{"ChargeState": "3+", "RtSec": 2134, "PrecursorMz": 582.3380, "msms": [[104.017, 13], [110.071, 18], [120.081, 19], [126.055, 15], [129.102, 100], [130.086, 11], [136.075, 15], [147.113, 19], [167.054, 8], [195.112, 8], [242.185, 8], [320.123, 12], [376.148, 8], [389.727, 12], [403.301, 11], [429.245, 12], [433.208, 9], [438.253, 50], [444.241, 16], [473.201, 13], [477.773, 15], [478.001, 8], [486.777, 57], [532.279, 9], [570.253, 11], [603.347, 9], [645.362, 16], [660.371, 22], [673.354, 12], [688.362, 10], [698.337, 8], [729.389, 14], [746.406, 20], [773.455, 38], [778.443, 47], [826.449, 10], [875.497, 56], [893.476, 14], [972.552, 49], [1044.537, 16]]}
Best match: LKVFDGIPPPYDKKK
Est. probability: 0.99
Lower-ranked matches: none in contention
Modified residues: none | Chemical formula: C84H133N19O21 | Theoretical neutral mass: 1743.9923 Da | Precursor mass error: -0.1 ppm | Cleavages seen: 8 of 14 | Neutral mass: 1743.992 Da | Residues whose order the peaks leave open: L1-K2, V3-D5, P10-D12
Fragment ions: 120.081: imm(F) | 129.102: y1-H2O+ | 130.086: y1-NH3+ | 136.075: imm(Y) | 147.113: y1+ | 195.112: internal PP | 242.185: b2+ | 320.123: internal FDG | 376.148: internal PYD | 389.727: y6++ | 403.301: y3+ | 429.245: y7-H2O++ | 433.208: internal FDGI | 438.253: y7++ | 473.201: internal PPYD | 477.773: y8-H2O++ | 486.777: y8++ | 570.253: internal PPPYD | 603.347: b5+ | 660.371: b6+ | 729.389: internal PPYDKK | 773.455: b7+ | 778.443: y6+ | 875.497: y7+ | 972.552: y8+

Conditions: The sample material stems from Homo sapiens. Conditions of this sample: treatment: untreated. Protease: trypsin. Instrument: Orbitrap Exploris 240, HCD.